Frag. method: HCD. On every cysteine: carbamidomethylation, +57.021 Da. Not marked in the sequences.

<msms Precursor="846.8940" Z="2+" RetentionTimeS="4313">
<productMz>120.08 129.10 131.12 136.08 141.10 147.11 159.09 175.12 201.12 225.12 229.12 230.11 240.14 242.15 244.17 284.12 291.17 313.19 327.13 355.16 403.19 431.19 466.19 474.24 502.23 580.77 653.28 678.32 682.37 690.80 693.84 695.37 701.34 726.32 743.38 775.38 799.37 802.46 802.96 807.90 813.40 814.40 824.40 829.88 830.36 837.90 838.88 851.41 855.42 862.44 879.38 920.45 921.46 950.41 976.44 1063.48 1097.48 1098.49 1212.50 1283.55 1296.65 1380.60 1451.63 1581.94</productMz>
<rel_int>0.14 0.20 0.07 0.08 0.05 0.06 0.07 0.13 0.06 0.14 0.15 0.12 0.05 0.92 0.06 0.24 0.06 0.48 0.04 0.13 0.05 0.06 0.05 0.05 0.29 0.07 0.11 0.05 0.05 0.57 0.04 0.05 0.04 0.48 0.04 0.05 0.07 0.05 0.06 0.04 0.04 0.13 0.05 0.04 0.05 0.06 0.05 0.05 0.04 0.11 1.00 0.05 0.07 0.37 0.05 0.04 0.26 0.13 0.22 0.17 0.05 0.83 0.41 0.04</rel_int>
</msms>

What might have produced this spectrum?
{"IQAPADFAPECFNGR": "99%"}

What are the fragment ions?
120.08 F immonium; 175.12 y1; 225.12 b2-NH3; 240.14 int. APA; 242.15 b2; 284.12 int. PAD; 313.19 b3; 355.16 int. APAD; 431.19 y7-H2O(2+); 502.23 int. PADFA; 653.28 y5; 690.80 y12(2+); 726.32 y13(2+); 814.40 b8; 879.38 y7; 950.41 y8; 1097.48 y9; 1212.50 y10; 1283.55 y11; 1380.60 y12; 1451.63 y13

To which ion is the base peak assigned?
The peak at m/z 879.38 comes from y7, that is, the last 7 residues (PECFNGR), charge 1+.

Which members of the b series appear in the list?
b2, b3 and b8.